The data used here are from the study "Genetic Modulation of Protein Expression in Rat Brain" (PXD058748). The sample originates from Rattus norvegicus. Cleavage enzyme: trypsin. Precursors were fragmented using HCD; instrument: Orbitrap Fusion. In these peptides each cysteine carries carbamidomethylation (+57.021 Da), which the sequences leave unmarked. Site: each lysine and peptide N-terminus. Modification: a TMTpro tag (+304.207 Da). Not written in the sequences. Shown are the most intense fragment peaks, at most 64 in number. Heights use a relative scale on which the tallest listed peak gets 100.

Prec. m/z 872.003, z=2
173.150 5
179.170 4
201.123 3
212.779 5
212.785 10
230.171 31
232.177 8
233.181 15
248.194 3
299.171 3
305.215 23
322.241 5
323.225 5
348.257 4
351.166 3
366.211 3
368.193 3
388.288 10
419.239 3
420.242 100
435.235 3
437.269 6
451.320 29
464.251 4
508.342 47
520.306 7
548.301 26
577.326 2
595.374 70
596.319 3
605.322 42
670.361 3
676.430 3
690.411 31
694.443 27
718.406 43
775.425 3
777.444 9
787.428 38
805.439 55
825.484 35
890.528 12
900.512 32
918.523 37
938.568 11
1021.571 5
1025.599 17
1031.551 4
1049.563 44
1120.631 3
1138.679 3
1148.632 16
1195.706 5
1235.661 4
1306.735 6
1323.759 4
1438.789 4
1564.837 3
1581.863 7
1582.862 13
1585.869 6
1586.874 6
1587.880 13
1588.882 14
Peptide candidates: {"DQGLSIMVSGK": "99%"}
Calculated mass: 1741.9894 Da
Cleavages seen: 10 of 10
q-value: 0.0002
Source protein: Vigilin (Hdlbp, Q9Z1A6)
Location: 122-132
Organism: Rattus norvegicus
Precursor neutral mass: 1741.991 Da
Order not shown by the fragments: none
Fragment assignments:
mz,ion
451.32,y1 +K
508.34,y2 +G
595.37,y3 +S
694.44,y4 +V
825.48,y5 +M
938.57,y6 +I
1025.60,y7 +S
1138.68,y8 +L
1195.71,y9 +G
1323.76,y10 +Q
420.24,b1 +D
548.30,b2 +Q
605.32,b3 +G
718.41,b4 +L
805.44,b5 +S
918.52,b6 +I
1049.56,b7 +M
1148.63,b8 +V
1235.66,b9 +S
676.43,y4-H2O
1306.74,y10-NH3
787.43,b5-H2O
900.51,b6-H2O
1031.55,b7-H2O
520.31,a2
577.33,a3
690.41,a4
777.44,a5
890.53,a6
1021.57,a7
1120.63,a8
201.12,int LS
299.17,int QGL
305.22,cleaved tag